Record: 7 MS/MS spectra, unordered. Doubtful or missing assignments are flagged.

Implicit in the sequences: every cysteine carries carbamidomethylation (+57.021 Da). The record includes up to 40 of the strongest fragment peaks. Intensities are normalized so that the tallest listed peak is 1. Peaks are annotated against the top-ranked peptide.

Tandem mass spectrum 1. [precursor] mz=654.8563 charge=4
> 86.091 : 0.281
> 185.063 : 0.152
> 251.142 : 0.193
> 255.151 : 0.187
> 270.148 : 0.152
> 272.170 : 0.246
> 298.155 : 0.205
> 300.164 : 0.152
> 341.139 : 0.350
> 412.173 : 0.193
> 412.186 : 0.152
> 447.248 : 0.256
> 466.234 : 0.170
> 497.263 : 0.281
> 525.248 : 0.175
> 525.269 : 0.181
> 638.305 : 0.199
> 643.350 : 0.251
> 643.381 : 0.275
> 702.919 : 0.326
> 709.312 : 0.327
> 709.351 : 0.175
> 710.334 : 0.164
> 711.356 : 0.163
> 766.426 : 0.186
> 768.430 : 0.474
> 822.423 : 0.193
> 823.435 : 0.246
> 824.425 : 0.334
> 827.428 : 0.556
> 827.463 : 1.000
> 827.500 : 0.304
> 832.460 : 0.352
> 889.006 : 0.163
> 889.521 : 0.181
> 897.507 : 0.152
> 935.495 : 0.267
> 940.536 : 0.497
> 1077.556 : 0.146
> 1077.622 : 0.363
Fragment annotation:
y8+: 827.463
y9+: 940.536
y10+: 1077.622
b8+: 824.425
y13++: 702.919
y6+: 643.381
b17-NH3++: 935.495
y4+: 447.248
int PAGDAL: 525.269
b7+: 711.356
int PAGDA: 412.186
Putative peptide: WLPAGDALLQM[Oxidation]ITIHLPSPVTAQK
Confidence: low
Could also be: W[Oxidation]LPAGDALLQMITIHLPSPVTAQK, very low
Protein match: Elongation factor 2 (EEF2, P13639)

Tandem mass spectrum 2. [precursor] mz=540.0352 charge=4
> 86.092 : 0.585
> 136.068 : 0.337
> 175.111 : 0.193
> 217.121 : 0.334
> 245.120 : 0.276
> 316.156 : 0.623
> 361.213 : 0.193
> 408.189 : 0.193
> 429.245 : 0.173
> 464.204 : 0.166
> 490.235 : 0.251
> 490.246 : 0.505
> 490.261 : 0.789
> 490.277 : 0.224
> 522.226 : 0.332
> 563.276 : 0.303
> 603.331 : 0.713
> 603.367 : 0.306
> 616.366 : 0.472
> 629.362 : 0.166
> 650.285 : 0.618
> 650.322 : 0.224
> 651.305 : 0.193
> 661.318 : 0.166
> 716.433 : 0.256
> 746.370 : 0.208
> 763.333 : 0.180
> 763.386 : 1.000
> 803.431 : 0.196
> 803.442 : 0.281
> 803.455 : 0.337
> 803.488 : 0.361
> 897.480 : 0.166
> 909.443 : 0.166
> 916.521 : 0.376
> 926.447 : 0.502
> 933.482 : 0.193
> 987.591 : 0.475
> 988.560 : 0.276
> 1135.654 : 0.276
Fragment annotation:
b7+: 763.386
y4+: 490.261
b8+: 926.447
y9+: 987.591
y11++: 616.366
y7+: 803.455
y6+: 716.433
b7-NH3+: 746.370
y3+: 361.213
int YPF: 408.189
b17-H2O++: 933.482
int PFAISL: 629.362
Putative peptide: AHQANQLYPFAISLIESVR
Confidence: fairly high
Modified residues: none; Calculated mass: 2156.1378 Da; Precursor error: -12.1 ppm; Backbone bonds with an ion: 7 of 18; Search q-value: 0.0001; Protein match: Cytoplasmic dynein 1 heavy chain 1 (DYNC1H1, Q14204)

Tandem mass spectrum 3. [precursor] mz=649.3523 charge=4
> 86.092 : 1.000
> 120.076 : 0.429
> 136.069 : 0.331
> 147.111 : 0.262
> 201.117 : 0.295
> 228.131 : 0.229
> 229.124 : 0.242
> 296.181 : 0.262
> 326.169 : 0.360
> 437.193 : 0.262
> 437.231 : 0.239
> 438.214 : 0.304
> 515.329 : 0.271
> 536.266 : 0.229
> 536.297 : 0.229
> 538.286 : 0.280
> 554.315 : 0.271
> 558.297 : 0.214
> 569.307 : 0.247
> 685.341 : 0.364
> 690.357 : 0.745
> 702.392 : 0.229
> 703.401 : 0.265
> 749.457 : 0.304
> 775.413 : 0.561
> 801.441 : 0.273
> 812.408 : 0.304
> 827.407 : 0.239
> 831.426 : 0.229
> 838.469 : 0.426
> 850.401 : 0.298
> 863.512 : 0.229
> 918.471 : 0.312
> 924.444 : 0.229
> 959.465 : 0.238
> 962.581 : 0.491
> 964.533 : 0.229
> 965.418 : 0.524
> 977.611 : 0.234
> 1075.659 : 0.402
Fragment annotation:
y6+: 690.357
y8+: 965.418
b9+: 962.581
b10+: 1075.659
y7+: 850.401
b5+: 554.315
y1+: 147.111
b5-H2O+: 536.297
b8+: 863.512
Putative peptide: VNPSRLPVVIGGLLDVDCSEDVIK
Confidence: fairly high
Modified residues: only the fixed ones; Calculated mass: 2593.3785 Da; Precursor error: +0.6 ppm; Backbone bonds with an ion: 8 of 23; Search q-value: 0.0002; Protein match: Clathrin heavy chain 1 (CLTC, Q00610)

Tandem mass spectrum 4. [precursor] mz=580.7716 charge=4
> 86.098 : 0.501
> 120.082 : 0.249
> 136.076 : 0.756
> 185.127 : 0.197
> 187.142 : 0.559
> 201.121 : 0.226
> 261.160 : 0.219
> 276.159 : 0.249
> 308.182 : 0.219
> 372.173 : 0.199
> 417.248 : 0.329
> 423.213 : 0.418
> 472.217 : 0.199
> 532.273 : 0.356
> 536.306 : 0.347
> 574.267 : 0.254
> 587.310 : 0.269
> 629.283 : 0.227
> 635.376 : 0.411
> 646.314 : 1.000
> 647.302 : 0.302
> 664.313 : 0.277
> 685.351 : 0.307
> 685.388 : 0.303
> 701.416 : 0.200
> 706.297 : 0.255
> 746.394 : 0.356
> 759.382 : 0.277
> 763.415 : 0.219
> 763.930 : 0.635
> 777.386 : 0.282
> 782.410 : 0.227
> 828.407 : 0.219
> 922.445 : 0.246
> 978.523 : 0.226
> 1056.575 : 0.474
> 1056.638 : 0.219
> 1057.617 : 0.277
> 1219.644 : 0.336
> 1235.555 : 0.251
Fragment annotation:
y5+: 646.314
Imm-Y: 136.076
Imm-L/I: 86.098
y4+: 532.273
y3+: 417.248
b6+: 777.386
b5+: 664.313
b6-H2O+: 759.382
b11+: 1235.555
y7+: 922.445
y5-NH3+: 629.283
Putative peptide: SREYQLNDSAAYYLNDLER
Confidence: fairly high
Modified residues: none; Calculated mass: 2319.0768 Da; Precursor error: -8.4 ppm; Backbone bonds with an ion: 7 of 18; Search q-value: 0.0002; Protein match: Guanine nucleotide-binding protein G(i) subunit alpha-2 (GNAI2, P04899)

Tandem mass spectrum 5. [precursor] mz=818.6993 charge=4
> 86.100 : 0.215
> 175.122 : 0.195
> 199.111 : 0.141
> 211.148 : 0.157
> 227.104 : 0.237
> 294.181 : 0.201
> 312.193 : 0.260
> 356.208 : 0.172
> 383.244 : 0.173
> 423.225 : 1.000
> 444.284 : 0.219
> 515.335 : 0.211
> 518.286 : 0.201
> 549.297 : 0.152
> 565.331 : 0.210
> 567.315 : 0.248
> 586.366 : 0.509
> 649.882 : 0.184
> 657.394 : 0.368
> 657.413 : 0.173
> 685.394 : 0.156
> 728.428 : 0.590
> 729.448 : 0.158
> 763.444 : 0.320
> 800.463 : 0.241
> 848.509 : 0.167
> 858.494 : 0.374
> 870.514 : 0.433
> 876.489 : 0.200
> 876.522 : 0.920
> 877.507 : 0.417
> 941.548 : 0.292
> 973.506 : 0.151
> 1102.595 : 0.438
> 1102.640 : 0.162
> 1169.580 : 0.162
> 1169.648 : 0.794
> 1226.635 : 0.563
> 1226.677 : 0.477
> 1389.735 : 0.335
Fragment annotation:
b9+: 876.522
y13+: 1169.648
y8+: 728.428
y6+: 586.366
y14+: 1226.677
b11+: 1102.595
y10+: 870.514
b9-H2O+: 858.494
y15+: 1389.735
b8+: 763.444
y11+: 941.548
b3+: 312.193
b6+: 567.315
int PE: 227.104
y5+: 515.335
b3-H2O+: 294.181
y1+: 175.122
y7+: 657.413
y8-NH3++: 356.208
b6-H2O+: 549.297
b2+: 199.111
Putative peptide: TPLPSAPVLPELTAIPLTAYGPMAAAAAAAAVVR
Confidence: fairly high
Modified residues: none; Calculated mass: 3270.8050 Da; Precursor error: -11.3 ppm; Backbone bonds with an ion: 16 of 33; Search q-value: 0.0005; Protein match: RNA-binding protein Musashi homolog 1 (MSI1, O43347)

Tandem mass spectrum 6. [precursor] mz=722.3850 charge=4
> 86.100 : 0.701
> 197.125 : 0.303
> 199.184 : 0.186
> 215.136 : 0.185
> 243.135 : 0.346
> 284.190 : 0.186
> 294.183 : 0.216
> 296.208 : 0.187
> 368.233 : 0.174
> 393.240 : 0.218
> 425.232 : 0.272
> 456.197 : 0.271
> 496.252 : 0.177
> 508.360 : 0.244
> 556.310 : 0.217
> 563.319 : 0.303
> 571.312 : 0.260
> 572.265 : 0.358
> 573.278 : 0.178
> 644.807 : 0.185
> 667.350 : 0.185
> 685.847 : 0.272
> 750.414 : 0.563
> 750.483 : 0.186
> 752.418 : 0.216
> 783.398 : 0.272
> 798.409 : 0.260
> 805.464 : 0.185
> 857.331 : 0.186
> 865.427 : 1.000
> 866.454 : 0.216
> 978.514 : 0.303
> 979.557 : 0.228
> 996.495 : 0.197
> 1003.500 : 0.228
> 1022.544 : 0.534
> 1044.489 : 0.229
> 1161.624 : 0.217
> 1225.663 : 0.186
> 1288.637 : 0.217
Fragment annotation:
y8+: 865.427
y7+: 750.414
b2+: 243.135
y3++: 197.125
y9+: 978.514
y2+: 294.183
b11+: 1225.663
a2+: 215.136
Putative peptide: LEAQLTENNIVKEELALLDGSNVVFK
Confidence: fairly high
Modified residues: none; Calculated mass: 2885.5386 Da; Precursor error: -9.6 ppm; Backbone bonds with an ion: 7 of 25; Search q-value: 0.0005; Protein match: Prefoldin subunit 6 (PFDN6, O15212)

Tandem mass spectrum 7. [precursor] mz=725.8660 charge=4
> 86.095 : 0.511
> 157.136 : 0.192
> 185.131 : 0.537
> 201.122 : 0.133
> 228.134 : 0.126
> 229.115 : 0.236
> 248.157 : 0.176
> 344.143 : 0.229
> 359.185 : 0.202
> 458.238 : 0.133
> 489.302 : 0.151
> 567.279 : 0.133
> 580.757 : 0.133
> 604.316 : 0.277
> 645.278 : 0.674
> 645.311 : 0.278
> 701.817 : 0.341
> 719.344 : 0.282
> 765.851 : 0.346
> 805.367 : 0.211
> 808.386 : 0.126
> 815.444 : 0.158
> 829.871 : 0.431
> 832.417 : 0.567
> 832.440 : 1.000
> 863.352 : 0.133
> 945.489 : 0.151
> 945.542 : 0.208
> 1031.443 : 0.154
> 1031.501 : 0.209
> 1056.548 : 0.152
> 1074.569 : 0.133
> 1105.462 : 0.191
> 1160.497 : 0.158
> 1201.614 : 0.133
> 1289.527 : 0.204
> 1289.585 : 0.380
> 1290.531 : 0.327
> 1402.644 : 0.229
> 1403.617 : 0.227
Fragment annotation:
y7+: 832.440
b2+: 185.131
Imm-L/I: 86.095
y6+: 719.344
int LDD: 344.143
y8+: 945.542
a2+: 157.136
y2+: 248.157
y9-NH3+: 1056.548
y4+: 489.302
Putative peptide: ALIPSLEGRFEDEELQQILDDIQTK
Confidence: fairly high
Modified residues: none; Calculated mass: 2899.4815 Da; Precursor error: -16.0 ppm; Backbone bonds with an ion: 6 of 24; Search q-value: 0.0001; Protein match: DNA-directed RNA polymerase II subunit RPB4 (POLR2D, O15514)

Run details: Source organism: Homo sapiens. One-shot shotgun proteome profiling of a human induced pluripotent stem cell line without prefractionation, using a long monolithic silica C18 capillary column and a long gradient. Measurements were made in triplicate to build a customised protein database. Protein cleavage by trypsin. Measured on TripleTOF 5600.